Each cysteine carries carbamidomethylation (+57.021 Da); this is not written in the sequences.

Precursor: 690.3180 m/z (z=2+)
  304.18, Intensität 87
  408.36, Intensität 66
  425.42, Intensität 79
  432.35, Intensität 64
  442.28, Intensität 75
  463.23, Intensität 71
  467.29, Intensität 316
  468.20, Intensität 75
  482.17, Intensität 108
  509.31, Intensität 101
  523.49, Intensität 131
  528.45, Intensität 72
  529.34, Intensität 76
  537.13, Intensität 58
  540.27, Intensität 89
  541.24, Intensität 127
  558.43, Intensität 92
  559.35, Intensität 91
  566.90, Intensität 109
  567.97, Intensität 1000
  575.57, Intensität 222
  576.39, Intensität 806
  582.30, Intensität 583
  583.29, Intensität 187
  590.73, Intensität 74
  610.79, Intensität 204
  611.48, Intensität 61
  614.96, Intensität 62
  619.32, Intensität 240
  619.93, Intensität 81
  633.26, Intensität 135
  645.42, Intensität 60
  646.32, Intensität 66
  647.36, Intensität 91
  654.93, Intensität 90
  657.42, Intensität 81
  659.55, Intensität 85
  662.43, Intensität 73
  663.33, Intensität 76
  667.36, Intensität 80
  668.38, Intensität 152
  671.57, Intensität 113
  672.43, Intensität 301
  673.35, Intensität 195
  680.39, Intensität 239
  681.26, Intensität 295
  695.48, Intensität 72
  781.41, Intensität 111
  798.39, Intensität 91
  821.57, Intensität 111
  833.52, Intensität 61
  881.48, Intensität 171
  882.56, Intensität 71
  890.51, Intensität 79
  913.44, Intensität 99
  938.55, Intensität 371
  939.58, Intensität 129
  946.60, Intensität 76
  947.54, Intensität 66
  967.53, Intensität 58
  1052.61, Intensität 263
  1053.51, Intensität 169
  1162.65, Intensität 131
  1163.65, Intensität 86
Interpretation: AAGQNGWIDYER
Confidence: 99%
Theoretical neutral mass: 1378.6266 Da
Mass error: -3.7 ppm
Cleavages seen: 10 of 11
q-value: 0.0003
Organism: Myxococcus xanthus
Precursor neutral mass: 1378.621 Da
Explained peaks: y4 (582.30), y7 (938.55), y3 (467.29), p-H2O^2 (681.26), y8 (1052.61), y10^2 (619.32), y4 iso1 (583.29), y6 (881.48), y8 iso1 (1053.51), b7-NH3 (668.38), y7 iso1 (939.58), b8-NH3 (781.41), b6-NH3 (482.17), b9 (913.44), b8 (798.39), y11^2 (654.93), y2 (304.18), b7-H2O (667.36), y3 iso1 (468.20), b5 (442.28), y9^2 (590.73), y5 (695.48), y6 iso1 (882.56), y6-H2O^2 (432.35)

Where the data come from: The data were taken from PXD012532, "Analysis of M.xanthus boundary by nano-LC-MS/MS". Sample from Myxococcus xanthus DK 1622. Recorded for this sample: strain: DK1622; material: colony cells from interaction zone; medium: CTT agar (1.5%); pairing: wild type with wild type (non-boundary); genotype: wild type. Proteolytic enzyme: trypsin. Which instrument and fragmentation? LTQ Orbitrap Velos and CID. Expect fragment mass errors of up to 0.5 m/z.